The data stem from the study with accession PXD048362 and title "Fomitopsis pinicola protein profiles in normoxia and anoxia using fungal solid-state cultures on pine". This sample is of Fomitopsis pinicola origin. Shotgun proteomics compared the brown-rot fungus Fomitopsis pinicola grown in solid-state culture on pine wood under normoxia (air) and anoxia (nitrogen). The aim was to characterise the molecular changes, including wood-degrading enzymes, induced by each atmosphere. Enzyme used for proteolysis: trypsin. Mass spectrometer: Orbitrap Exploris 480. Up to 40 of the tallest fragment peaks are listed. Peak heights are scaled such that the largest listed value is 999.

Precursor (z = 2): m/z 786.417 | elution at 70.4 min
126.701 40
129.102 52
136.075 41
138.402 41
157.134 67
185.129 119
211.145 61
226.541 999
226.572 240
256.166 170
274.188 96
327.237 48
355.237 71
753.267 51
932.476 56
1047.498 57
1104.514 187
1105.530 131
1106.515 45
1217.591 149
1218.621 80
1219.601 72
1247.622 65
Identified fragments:
- y2 +VR, 274.188
- y8, 932.476
- y9 +D, 1047.498
- y10 +G, 1104.514
- y11 +L, 1217.591
- b2 +AI, 185.129
- b3 +A, 256.166
- b4 +V, 355.237
- a2, 157.134
- a4, 327.237
Candidate: AIAVLGDVSVEEDVR
Certainty: 0.99
Share of listed intensity explained: 35%
Bonds covered: 7 of 14